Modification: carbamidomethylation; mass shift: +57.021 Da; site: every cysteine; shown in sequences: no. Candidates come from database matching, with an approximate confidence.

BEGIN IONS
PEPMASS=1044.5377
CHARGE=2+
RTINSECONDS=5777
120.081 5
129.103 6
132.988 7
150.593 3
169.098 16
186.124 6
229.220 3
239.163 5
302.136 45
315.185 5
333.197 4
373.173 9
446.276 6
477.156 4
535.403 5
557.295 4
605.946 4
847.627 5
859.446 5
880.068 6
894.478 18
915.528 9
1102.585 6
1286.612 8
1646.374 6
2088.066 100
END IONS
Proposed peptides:
#1 GKFLQDILWEEVKEAPAD (confidence 90%)
Modifications: none; Monoisotopic mass: 2087.0575 Da; Error: +1.6 ppm; Explained intensity: 71%; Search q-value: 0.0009; From protein: Appetite-regulating hormone (Ghrl, Q9EQX0); Residues: 99-116; Neutral mass: 2087.061 Da
Ion assignments: y3+ = 302.136, y4+ = 373.173, y11+ = 1286.612, b2+ = 186.124, b3+ = 333.197, b4+ = 446.276, b8+ = 915.528, b2-NH3+ = 169.098, b3-H2O+ = 315.185, p+ = 2088.066, Imm-F = 120.081

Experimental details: Organism: Mus musculus. No digest: the peptides were measured without adding a protease. Run on Q Exactive.